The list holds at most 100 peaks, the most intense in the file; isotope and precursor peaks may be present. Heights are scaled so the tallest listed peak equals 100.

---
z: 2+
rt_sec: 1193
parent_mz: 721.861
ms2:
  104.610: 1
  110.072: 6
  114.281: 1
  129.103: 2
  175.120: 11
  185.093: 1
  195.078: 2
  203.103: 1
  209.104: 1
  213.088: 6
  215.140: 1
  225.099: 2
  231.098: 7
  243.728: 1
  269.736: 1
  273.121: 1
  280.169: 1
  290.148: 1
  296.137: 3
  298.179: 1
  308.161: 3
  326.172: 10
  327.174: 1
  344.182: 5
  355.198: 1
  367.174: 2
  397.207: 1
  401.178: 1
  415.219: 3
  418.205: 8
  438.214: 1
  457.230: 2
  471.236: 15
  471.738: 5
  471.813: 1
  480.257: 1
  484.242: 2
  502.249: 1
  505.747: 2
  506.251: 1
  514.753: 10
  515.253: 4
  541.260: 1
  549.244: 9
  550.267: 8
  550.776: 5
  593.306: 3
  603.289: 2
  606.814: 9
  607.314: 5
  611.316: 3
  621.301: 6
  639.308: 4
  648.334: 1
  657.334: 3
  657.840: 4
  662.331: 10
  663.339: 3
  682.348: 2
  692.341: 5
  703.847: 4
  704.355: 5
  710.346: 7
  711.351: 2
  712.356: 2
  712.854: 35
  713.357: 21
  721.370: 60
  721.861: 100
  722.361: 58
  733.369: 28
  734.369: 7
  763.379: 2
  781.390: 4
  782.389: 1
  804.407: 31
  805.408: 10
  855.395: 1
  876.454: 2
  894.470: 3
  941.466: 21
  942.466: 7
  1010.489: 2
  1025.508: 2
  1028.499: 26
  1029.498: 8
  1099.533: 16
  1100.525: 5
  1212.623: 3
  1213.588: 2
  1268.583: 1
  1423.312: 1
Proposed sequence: ETLASHAALMGADR
Probability: 99%
PTMs: none
Molecular formula: C59H99N19O21S
Explained intensity: 84%
Cleavages seen: 12 of 13
Observed mass: 1441.707 Da
Fragment matches:
175.12  y1
290.15  y2
418.21  y4
549.24  y5
662.33  y6
733.37  y7
804.41  y8
941.47  y9
471.24  y9++
1028.50  y10
514.75  y10++
1099.53  y11
550.27  y11++
1212.62  y12
606.81  y12++
657.33  y13++
231.10  b2
344.18  b3
415.22  b4
502.25  b5
639.31  b6
710.35  b7
781.39  b8
894.47  b9
1025.51  b10
1268.58  b13
273.12  y2-NH3
401.18  y4-NH3
1010.49  y10-H2O
505.75  y10-H2O++
541.26  y11-H2O++
648.33  y13-H2O++
213.09  b2-H2O
326.17  b3-H2O
397.21  b4-H2O
484.24  b5-H2O
621.30  b6-H2O
692.34  b7-H2O
763.38  b8-H2O
876.45  b9-H2O
203.10  a2
611.32  a6
712.85  prec-H2O++
721.86  prec++
209.10  internal HA
215.14  internal TL
225.10  internal SH
296.14  internal ASH
367.17  internal ASHA
110.07  H immonium
327.17  b3-H2O isotope
471.74  y9++ isotope
506.25  y10-H2O++ isotope
515.25  y10++ isotope
607.31  y12++ isotope
657.84  y13++ isotope
663.34  y6 isotope
711.35  b7 isotope
713.36  prec-H2O++ isotope
722.36  prec++ isotope
734.37  y7 isotope
782.39  b8 isotope
805.41  y8 isotope
942.47  y9 isotope
1029.50  y10 isotope

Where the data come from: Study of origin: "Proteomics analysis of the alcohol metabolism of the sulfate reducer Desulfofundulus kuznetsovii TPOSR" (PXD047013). Sample source (organism): Desulfofundulus sp. TPOSR. Sample conditions: strain: TPOSR (DSM 110707); genome: GCF_011393055.1; material: cells; treatment: lactate (20 mM) as electron donor; time: mid-exponential phase. Digest: trypsin. Instrument and fragmentation method: Orbitrap Exploris 480, HCD.